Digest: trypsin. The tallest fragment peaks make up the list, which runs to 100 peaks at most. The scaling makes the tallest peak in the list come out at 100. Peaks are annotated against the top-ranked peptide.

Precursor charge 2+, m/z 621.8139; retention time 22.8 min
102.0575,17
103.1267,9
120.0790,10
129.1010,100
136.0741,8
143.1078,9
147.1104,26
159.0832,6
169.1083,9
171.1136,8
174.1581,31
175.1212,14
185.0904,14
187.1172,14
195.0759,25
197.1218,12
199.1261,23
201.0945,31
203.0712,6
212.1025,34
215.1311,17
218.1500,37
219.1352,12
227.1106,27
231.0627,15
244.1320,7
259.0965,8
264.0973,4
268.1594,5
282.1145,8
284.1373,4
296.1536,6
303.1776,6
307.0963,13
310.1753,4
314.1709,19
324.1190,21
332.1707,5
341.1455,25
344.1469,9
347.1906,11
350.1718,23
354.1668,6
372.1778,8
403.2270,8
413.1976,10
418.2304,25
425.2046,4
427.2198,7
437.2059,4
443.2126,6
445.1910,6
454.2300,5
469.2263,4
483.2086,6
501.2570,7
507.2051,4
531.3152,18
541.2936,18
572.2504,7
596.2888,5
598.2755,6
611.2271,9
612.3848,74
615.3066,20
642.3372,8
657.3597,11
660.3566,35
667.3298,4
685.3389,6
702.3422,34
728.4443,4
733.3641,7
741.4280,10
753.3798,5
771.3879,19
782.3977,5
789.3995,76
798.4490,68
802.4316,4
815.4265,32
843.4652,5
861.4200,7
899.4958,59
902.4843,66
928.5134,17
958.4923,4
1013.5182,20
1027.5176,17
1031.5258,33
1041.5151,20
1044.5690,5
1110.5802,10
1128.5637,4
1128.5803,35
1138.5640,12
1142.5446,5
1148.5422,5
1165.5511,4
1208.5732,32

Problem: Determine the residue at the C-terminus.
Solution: Lysine, written K.

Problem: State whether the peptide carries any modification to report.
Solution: Negative.

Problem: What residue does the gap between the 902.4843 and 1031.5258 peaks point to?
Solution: Observed difference: 129.0415. Matching residue: glutamate (E). Residue mass: 129.0426.

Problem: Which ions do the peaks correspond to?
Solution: 129.1010: y(1)-H2O, 147.1104: y(1), 195.0759: b(2)-NH3, 212.1025: b(2), 218.1500: y(2), 314.1709: int(EIA), 324.1190: b(3)-NH3, 341.1455: b(3), 347.1906: y(3), 354.1668: int(EIE-H2O), 372.1778: int(EIE), 418.2304: y(4), 437.2059: b(4)-NH3, 443.2126: int(EEIA), 454.2300: b(4), 469.2263: int(PEIE), 531.3152: y(5), 598.2755: int(PEIEE), 660.3566: y(6), 771.3879: y(7)-H2O, 789.3995: y(7), 902.4843: y(8), 1013.5182: y(9)-H2O, 1031.5258: y(9), 1128.5803: y(10)

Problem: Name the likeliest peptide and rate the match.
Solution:
1) NPEIEEIAEAK (firm, 99%)
Likely co-fragmented peptide: DDLTGEPLVQR (2+), giving 231.0627: b(2), 303.1776: y(2), 344.1469: b(3), 445.1910: b(4), 612.3848: y(5), 741.4280: y(6), 798.4490: y(7), 899.4958: y(8)